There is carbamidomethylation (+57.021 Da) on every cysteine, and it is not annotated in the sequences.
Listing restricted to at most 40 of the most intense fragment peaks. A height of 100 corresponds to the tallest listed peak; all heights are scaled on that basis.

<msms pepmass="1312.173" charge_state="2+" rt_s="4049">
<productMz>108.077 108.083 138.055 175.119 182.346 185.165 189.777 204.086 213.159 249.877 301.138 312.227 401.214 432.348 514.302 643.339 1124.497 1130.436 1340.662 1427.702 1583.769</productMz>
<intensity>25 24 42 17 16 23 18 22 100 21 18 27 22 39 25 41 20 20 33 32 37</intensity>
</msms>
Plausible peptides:
* LVVLDEELEGVSPDELKDELPER, 0.90
Intensity explained: 57%; Observed mass: 2622.331 Da
Assigned peaks: 175.12 is y1; 401.21 is y3; 514.30 is y4; 643.34 is y5; 1340.66 is y11; 1427.70 is y12; 1583.77 is y14; 213.16 is b2; 312.23 is b3; 185.17 is a2

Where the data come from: Derived from Mus musculus. Hippocampi homogenised in 25 mM ammonium bicarbonate, digested in-solution with trypsin, and analysed by label-free LC-MS/MS on a Q Exactive. Sample conditions: strain: C57BL/6J; material: hippocampus; time: 7 days after status epilepticus induction. Proteolytic enzyme: trypsin. Instrument | Q Exactive.